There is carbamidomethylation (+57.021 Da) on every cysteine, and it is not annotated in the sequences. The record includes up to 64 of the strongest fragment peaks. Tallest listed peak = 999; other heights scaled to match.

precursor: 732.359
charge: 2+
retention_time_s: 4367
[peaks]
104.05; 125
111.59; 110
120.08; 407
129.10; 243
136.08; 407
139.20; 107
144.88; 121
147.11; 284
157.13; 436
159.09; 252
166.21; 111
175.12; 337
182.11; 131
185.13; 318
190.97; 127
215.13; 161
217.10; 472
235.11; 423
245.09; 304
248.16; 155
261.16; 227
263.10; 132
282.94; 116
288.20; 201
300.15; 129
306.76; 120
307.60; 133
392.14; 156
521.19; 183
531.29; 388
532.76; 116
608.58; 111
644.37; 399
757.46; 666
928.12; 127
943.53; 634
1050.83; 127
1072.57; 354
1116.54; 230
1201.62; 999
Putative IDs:
1. (ac)-GYEEWLLNEIR: 99%
Molecular formula: C67H98N16O21
Intensity explained: 55%
Bonds covered: 8 of 10
Stretches of unproven order: G1-Y2, N8-E9
Peak annotations:
  175.12 y1
  288.20 y2
  531.29 y4
  644.37 y5
  757.46 y6
  943.53 y7
  1072.57 y8
  1201.62 y9
  263.10 b2
  392.14 b3
  521.19 b4
  245.09 b2-H2O
  235.11 a2
  136.08 Imm-Y
  159.09 Imm-W

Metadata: Taxonomy: Homo sapiens. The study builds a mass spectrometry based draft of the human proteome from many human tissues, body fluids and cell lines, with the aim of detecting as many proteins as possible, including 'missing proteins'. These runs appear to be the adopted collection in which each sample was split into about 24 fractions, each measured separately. Protein digestion was performed with trypsin. The technique used to fragment the peptides was HCD.